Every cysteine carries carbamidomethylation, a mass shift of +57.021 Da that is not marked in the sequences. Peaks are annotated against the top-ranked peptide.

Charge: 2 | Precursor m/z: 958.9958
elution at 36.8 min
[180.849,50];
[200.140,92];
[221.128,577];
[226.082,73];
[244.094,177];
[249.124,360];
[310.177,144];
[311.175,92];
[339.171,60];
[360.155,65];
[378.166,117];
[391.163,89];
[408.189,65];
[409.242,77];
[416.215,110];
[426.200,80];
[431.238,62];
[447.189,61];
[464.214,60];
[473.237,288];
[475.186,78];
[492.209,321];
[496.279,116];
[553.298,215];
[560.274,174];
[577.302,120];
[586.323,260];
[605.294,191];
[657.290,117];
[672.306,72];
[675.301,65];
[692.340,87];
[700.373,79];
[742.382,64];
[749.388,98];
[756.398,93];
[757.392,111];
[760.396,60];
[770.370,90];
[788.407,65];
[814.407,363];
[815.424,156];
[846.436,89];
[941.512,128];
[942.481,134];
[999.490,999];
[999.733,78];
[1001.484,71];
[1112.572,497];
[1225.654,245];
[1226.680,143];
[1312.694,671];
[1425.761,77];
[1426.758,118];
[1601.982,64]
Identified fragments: 310.177 [y2]; 409.242 [y3]; 496.279 [y4]; 553.298 [y5]; 700.373 [y6]; 757.392 [y7]; 814.407 [y8]; 942.481 [y9]; 999.490 [y10]; 1112.572 [y11]; 1225.654 [y12]; 1312.694 [y13]; 1425.761 [y14]; 249.124 [b2]; 378.166 [b3]; 492.209 [b4]; 605.294 [b5]; 360.155 [b3-H2O]; 475.186 [b4-NH3]; 675.301 [b6-NH3]; 221.128 [a2]; 464.214 [a4]; 577.302 [a5]; 226.082 [internal-EN-H2O]; 244.094 [internal-EN]; 391.163 [internal-FEN]; 1426.758 [y14 M+1]
Candidates, best first:
#1 TFENISLIGQGGFGSVYK: almost certain, 99%
Modified residues: none; Precursor error: +4.7 ppm; Bond coverage: 15 of 17; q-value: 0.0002

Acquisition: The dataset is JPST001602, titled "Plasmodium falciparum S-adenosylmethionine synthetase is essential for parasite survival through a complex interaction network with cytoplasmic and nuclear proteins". The sample: organism: Plasmodium falciparum; strain: NF54; extract: streptavidin pull-down of biotinylated proteins; method: nanoLC-MS/MS Orbitrap Exploris 480 DDA positive mode. Peptides were generated by digestion with trypsin. MS/MS fragmentation: HCD.